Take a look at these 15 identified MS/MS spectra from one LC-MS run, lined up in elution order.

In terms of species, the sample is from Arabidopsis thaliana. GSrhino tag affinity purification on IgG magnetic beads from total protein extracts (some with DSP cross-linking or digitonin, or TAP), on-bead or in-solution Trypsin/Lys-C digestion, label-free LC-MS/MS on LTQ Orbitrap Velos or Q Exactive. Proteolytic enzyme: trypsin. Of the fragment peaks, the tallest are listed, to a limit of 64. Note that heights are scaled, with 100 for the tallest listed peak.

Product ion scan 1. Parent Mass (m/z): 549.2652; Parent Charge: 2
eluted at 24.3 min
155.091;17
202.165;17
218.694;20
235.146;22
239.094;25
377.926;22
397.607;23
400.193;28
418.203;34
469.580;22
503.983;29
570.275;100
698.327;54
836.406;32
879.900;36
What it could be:
1. VYHQGNSHR (confidence 90%)
Theoretical neutral mass: 1096.5162 Da
Annotated peaks: 235.146 [a2]; 400.193 [b3]; 418.203 [y7(2+)]; 570.275 [y5]; 698.327 [y6]

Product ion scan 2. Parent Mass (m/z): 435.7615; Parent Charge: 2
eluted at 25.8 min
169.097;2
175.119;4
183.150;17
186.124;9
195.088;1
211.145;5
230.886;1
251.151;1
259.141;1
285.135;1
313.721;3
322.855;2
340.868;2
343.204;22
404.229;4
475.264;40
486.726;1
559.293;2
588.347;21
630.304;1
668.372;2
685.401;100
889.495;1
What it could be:
1. GKPIAQTR (confidence 99%)
Theoretical neutral mass: 869.5083 Da
Annotated peaks: 169.097 [b2-17]; 175.119 [y1]; 183.150 [int. PI-28]; 186.124 [b2]; 211.145 [int. PI]; 259.141 [y2-17]; 343.204 [y6(2+)]; 404.229 [y3]; 475.264 [y4]; 588.347 [y5]; 668.372 [y6-17]; 685.401 [y6]

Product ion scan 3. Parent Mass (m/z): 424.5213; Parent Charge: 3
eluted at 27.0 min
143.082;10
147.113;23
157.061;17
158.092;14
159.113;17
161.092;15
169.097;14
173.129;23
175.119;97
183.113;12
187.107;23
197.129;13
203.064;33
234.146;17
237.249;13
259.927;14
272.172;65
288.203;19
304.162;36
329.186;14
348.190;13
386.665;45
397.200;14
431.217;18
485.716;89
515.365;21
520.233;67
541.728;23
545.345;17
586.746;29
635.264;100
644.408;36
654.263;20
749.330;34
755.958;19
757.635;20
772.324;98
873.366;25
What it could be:
1. VSDPTHDSEER (confidence 99%)
Theoretical neutral mass: 1270.5426 Da
Annotated peaks: 158.092 [y1-17]; 159.113 [a2]; 169.097 [b2-18]; 175.119 [y1]; 187.107 [b2]; 304.162 [y2]; 386.665 [y6(2+)]; 485.716 [y8(2+)]; 520.233 [y4]; 586.746 [y10(2+)]; 635.264 [y5]; 772.324 [y6]; 873.366 [y7]

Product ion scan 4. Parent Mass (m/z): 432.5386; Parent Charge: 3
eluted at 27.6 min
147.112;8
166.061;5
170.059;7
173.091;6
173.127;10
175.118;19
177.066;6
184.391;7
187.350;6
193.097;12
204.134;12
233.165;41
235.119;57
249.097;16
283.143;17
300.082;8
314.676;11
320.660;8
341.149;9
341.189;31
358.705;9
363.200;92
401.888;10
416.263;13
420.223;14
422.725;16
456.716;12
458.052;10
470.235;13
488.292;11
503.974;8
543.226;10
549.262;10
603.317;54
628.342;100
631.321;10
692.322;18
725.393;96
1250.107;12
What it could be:
1. KGYAENYEHGK (confidence 90%)
Theoretical neutral mass: 1294.5942 Da
Annotated peaks: 147.112 [y1]; 204.134 [y2]; 341.189 [y3]; 420.223 [b4]; 470.235 [y4]; 549.262 [b5]

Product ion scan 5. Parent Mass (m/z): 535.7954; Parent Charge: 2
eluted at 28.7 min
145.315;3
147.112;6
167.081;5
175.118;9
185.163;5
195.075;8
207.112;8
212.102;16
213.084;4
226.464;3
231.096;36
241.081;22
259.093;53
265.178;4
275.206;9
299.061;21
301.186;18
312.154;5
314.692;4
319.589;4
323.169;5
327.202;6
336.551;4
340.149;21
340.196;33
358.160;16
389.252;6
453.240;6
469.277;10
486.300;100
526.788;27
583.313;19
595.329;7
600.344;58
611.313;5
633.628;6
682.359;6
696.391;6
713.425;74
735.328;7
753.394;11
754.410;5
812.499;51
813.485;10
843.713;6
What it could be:
1. EEVLNPNKK (confidence 99%)
Theoretical neutral mass: 1069.5768 Da
Annotated peaks: 147.112 [y1]; 212.102 [int. NP]; 231.096 [a2]; 241.081 [b2-18]; 259.093 [b2]; 275.206 [y2]; 327.202 [int. VLN]; 340.149 [b3-18]; 340.196 [int. PNK]; 358.160 [b3]; 389.252 [y3]; 453.240 [b4-18]; 469.277 [y4-17]; 486.300 [y4]; 526.788 [precursor-18(2+)]; 583.313 [y5-17]; 600.344 [y5]; 696.391 [y6-17]; 713.425 [y6]; 812.499 [y7]

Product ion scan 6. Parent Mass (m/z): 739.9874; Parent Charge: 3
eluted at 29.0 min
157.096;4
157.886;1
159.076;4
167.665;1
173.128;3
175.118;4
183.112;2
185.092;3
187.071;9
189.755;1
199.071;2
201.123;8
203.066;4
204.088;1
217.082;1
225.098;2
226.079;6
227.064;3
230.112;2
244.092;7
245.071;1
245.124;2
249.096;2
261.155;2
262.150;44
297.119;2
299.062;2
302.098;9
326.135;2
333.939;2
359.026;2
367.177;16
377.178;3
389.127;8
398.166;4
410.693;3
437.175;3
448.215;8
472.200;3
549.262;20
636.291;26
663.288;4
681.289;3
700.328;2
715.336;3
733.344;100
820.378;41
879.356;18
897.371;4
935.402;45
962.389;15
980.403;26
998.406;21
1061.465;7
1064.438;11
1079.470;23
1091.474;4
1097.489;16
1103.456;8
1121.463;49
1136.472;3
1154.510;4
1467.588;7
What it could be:
1. ENATQHSETVGEDSPSTADSR (confidence 99%)
Theoretical neutral mass: 2216.9418 Da
Annotated peaks: 157.096 [int. VG]; 159.076 [int. GE-28]; 173.128 [int. TV-28]; 175.118 [y1]; 183.112 [int. TV-18]; 185.092 [int. SP]; 187.071 [int. GE]; 199.071 [int. SE-18]; 201.123 [int. TV]; 203.066 [int. DS]; 217.082 [int. SE]; 225.098 [int. HS]; 226.079 [b2-18]; 227.064 [b2-17]; 230.112 [int. TQ]; 244.092 [b2]; 245.124 [y2-17]; 262.150 [y2]; 297.119 [b3-18]; 302.098 [int. GED]; 367.177 [y7(2+)]; 377.178 [y3]; 389.127 [int. GEDS]; 398.166 [b4-18]; 410.693 [y8(2+)]; 448.215 [y4]; 472.200 [int. PSTAD]; 549.262 [y5]; 636.291 [y6]; 663.288 [b6-18]; 681.289 [b6]; 715.336 [y7-18]; 733.344 [y7]; 820.378 [y8]; 879.356 [b8-18]; 897.371 [b8]; 935.402 [y9]; 980.403 [b9-18]; 998.406 [b9]; 1064.438 [y10]; 1079.470 [b10-18]; 1097.489 [b10]; 1103.456 [y11-18]; 1121.463 [y11]; 1154.510 [b11]; 1467.588 [b14-18]

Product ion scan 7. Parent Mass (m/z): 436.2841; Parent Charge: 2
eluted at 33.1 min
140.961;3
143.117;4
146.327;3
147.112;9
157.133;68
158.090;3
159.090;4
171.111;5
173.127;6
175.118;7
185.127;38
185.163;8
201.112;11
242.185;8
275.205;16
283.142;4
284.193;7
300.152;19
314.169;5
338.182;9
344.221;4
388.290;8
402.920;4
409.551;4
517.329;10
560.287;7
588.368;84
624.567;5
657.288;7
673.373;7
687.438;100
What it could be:
1. ALVAELKK (confidence 99%)
Theoretical neutral mass: 870.5539 Da
Annotated peaks: 143.117 [int. VA-28]; 147.112 [y1]; 157.133 [a2]; 171.111 [int. VA]; 185.127 [b2]; 242.185 [int. LK]; 275.205 [y2]; 284.193 [b3]; 300.152 [int. VAE]; 314.169 [int. AEL]; 344.221 [y6(2+)]; 388.290 [y3]; 517.329 [y4]; 588.368 [y5]; 687.438 [y6]

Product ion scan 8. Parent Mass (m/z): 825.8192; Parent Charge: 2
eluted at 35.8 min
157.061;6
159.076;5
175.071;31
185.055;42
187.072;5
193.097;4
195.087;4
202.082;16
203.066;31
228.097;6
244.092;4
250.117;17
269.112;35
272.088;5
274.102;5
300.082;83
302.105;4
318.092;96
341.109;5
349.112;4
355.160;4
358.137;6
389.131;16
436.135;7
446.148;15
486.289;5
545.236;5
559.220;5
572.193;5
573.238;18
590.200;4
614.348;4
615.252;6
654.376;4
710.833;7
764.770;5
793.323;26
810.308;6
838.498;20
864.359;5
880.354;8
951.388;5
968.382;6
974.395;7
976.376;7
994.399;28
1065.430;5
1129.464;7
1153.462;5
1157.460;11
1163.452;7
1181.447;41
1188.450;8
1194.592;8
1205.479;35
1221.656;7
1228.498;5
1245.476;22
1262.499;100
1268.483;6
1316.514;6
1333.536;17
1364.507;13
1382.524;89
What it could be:
1. DSDAGGSSFHGYSNYS (confidence 99%)
Theoretical neutral mass: 1649.6230 Da
Annotated peaks: 159.076 [int. DA-28]; 175.071 [a2]; 185.055 [b2-18]; 187.072 [int. DA]; 195.087 [int. HG]; 202.082 [int. SN]; 203.066 [b2]; 244.092 [int. DAG]; 269.112 [y2]; 274.102 [int. SDA]; 300.082 [b3-18]; 318.092 [b3]; 389.131 [b4]; 446.148 [b5]; 572.193 [b7-18]; 590.200 [b7]; 764.770 [b15-17(2+)]; 810.308 [y7-17]; 974.395 [y8]; 1163.452 [b12-18]; 1181.447 [b12]; 1188.450 [y11-17]; 1205.479 [y11]; 1245.476 [y12-17]; 1262.499 [y12]; 1268.483 [b13]; 1316.514 [y13-17]; 1333.536 [y13]; 1364.507 [b14-18]; 1382.524 [b14]

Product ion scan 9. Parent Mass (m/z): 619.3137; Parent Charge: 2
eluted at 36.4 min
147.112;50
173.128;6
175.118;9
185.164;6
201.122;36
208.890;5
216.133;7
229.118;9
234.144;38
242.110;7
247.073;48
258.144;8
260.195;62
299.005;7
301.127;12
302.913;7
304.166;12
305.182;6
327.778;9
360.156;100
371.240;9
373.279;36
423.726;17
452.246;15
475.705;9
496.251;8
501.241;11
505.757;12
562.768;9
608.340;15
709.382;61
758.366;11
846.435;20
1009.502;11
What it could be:
1. IDYHTGVFASK (confidence 99%)
Theoretical neutral mass: 1236.6139 Da
Annotated peaks: 147.112 [y1]; 201.122 [a2]; 216.133 [y2-18]; 229.118 [b2]; 234.144 [y2]; 258.144 [int. TGV]; 301.127 [int. YH]; 304.166 [int. GVF]; 305.182 [y3]; 423.726 [y8(2+)]; 452.246 [y4]; 496.251 [y9-18(2+)]; 562.768 [y10(2+)]; 608.340 [y6]; 709.382 [y7]; 846.435 [y8]; 1009.502 [y9]

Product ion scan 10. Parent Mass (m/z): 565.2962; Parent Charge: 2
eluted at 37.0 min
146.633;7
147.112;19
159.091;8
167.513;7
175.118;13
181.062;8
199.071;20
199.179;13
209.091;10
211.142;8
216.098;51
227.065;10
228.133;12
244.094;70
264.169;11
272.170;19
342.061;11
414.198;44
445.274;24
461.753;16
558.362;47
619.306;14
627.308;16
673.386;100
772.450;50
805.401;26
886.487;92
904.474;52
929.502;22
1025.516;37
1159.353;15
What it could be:
1. NENVDLNAIK (confidence 99%)
Theoretical neutral mass: 1128.5775 Da
Annotated peaks: 147.112 [y1]; 216.098 [a2]; 227.065 [b2-17]; 228.133 [int. LN]; 244.094 [b2]; 414.198 [int. DLNA]; 445.274 [y4]; 558.362 [y5]; 673.386 [y6]; 772.450 [y7]; 886.487 [y8]

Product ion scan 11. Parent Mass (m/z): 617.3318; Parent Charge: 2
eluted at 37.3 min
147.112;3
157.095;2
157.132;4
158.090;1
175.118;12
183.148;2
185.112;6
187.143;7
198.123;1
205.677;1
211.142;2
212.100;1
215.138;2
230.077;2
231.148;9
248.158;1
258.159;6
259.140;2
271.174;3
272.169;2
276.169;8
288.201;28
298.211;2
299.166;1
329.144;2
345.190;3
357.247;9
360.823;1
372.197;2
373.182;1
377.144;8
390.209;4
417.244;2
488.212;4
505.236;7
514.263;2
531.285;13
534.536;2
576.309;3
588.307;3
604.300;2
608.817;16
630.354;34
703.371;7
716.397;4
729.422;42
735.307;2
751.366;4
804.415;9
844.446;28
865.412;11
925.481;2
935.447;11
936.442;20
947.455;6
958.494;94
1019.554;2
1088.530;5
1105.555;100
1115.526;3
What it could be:
1. KFNDVVNEIR (confidence 99%)
Theoretical neutral mass: 1232.6513 Da
Annotated peaks: 158.090 [y1-17]; 175.118 [y1]; 230.077 [int. ND]; 258.159 [b2-18]; 259.140 [b2-17]; 271.174 [y2-17]; 276.169 [b2]; 288.201 [y2]; 329.144 [int. NDV]; 372.197 [b3-18]; 373.182 [b3-17]; 377.144 [int. FND]; 390.209 [b3]; 417.244 [y3]; 488.212 [b4-17]; 505.236 [b4]; 514.263 [y4-17]; 531.285 [y4]; 576.309 [a5]; 604.300 [b5]; 608.817 [precursor-17(2+)]; 630.354 [y5]; 703.371 [b6]; 729.422 [y6]; 844.446 [y7]; 958.494 [y8]; 1088.530 [y9-17]; 1105.555 [y9]

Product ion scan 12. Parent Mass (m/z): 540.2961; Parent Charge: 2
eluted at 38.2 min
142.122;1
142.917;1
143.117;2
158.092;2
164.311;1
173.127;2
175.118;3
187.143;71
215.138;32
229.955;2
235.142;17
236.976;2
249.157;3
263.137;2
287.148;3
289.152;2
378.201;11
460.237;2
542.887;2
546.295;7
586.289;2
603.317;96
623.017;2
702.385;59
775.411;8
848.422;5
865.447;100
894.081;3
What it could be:
1. TLYVGGLNSR (confidence 99%)
Theoretical neutral mass: 1078.5771 Da
Annotated peaks: 158.092 [y1-17]; 175.118 [y1]; 187.143 [a2]; 215.138 [b2]; 235.142 [int. YV-28]; 263.137 [int. YV]; 378.201 [b3]; 546.295 [y5]; 586.289 [y6-17]; 603.317 [y6]; 702.385 [y7]; 848.422 [y8-17]; 865.447 [y8]

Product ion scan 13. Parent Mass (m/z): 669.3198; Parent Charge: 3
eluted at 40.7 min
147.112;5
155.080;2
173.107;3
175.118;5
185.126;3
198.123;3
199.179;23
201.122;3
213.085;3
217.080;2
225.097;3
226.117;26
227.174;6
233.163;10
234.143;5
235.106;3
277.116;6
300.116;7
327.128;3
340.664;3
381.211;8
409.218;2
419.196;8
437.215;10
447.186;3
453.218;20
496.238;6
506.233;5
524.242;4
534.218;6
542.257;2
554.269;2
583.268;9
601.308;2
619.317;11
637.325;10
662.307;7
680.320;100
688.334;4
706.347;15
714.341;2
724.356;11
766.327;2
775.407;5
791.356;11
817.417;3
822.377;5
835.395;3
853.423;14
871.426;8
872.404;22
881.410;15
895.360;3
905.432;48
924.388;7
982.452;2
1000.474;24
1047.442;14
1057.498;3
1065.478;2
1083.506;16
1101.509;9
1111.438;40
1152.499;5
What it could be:
1. EAVHSLSFETPQPSDFSK (confidence 99%)
Theoretical neutral mass: 2004.9429 Da
Annotated peaks: 147.112 [y1]; 198.123 [int. PQ-28]; 201.122 [int. SL]; 225.097 [int. HS]; 226.117 [int. PQ]; 234.143 [y2]; 235.106 [int. SF]; 277.116 [int. FE]; 300.116 [int. PSD]; 340.664 [y6(2+)]; 381.211 [y3]; 409.218 [a4]; 419.196 [b4-18]; 437.215 [b4]; 447.186 [int. PSDF]; 453.218 [y8(2+)]; 496.238 [y4]; 506.233 [b5-18]; 524.242 [b5]; 534.218 [int. PSDFS]; 542.257 [b10-18(2+)]; 583.268 [y5]; 619.317 [b6-18]; 637.325 [b6]; 662.307 [y6-18]; 680.320 [y6]; 706.347 [b7-18]; 724.356 [b7]; 791.356 [y7-17]; 853.423 [b8-18]; 871.426 [b8]; 905.432 [y8]; 982.452 [b9-18]; 1000.474 [b9]; 1083.506 [b10-18]; 1101.509 [b10]

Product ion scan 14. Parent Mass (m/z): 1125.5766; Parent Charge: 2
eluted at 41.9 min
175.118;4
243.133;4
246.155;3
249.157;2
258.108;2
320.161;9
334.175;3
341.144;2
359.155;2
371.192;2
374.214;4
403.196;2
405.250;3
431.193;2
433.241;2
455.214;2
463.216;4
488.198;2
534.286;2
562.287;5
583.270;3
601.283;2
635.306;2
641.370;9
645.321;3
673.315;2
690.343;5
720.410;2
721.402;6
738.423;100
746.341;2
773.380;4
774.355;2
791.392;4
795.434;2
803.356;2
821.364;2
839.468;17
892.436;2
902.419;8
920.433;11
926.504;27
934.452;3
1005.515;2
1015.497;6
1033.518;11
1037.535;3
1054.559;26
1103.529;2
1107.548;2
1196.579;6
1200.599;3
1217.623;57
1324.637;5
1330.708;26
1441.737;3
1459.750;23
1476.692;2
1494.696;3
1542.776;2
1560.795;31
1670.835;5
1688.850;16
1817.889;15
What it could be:
1. VGYLEQTEIYQSTPPGLQAR (confidence 99%)
Theoretical neutral mass: 2249.1328 Da
Annotated peaks: 175.118 [y1]; 243.133 [int. LE]; 246.155 [y2]; 258.108 [int. EQ]; 320.161 [b3]; 334.175 [int. GYL]; 341.144 [int. EQT-18]; 359.155 [int. EQT]; 371.192 [int. LEQ]; 374.214 [y3]; 405.250 [a4]; 433.241 [b4]; 463.216 [int. GYLE]; 488.198 [int. EQTE]; 562.287 [b5]; 641.370 [y6]; 673.315 [b6-17]; 690.343 [b6]; 721.402 [y7-17]; 738.423 [y7]; 773.380 [b7-18]; 791.392 [b7]; 839.468 [y8]; 892.436 [a8]; 902.419 [b8-18]; 920.433 [b8]; 926.504 [y9]; 1005.515 [a9]; 1015.497 [b9-18]; 1033.518 [b9]; 1037.535 [y10-17]; 1054.559 [y10]; 1196.579 [b10]; 1200.599 [y11-17]; 1217.623 [y11]; 1324.637 [b11]; 1330.708 [y12]; 1441.737 [y13-18]; 1459.750 [y13]; 1494.696 [b13-18]; 1542.776 [y14-18]; 1560.795 [y14]; 1670.835 [y15-18]; 1688.850 [y15]; 1817.889 [y16]

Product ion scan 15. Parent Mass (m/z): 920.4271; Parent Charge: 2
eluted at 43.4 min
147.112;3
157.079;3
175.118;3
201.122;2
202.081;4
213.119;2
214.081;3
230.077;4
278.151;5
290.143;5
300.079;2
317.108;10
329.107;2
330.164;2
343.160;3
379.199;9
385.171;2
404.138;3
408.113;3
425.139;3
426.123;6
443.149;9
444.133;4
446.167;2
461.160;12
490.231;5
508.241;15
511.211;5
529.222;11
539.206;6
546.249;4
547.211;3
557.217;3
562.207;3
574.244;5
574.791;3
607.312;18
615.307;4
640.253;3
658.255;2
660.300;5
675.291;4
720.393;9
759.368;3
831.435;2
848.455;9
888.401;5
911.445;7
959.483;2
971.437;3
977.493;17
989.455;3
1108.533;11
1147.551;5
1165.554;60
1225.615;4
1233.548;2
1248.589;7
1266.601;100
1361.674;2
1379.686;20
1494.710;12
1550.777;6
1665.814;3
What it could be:
1. GSSNDITGMEQIVETMK (confidence 99%)
Theoretical neutral mass: 1838.8390 Da
Annotated peaks: 147.112 [y1]; 202.081 [int. SN]; 214.081 [b3-18]; 230.077 [int. ND]; 278.151 [y2]; 317.108 [int. SND]; 329.107 [b4-17]; 330.164 [int. DIT]; 343.160 [int. NDI]; 379.199 [y3]; 404.138 [int. SSND]; 443.149 [b5-18]; 444.133 [b5-17]; 446.167 [int. GMEQ]; 461.160 [b5]; 490.231 [y4-18]; 508.241 [y4]; 546.249 [a6]; 557.217 [b6-17]; 574.244 [b6]; 607.312 [y5]; 675.291 [b7]; 720.393 [y6]; 848.455 [y7]; 959.483 [y8-18]; 977.493 [y8]; 1108.533 [y9]; 1147.551 [y10-18]; 1165.554 [y10]; 1233.548 [b12]; 1248.589 [y11-18]; 1266.601 [y11]; 1361.674 [y12-18]; 1379.686 [y12]; 1494.710 [y13]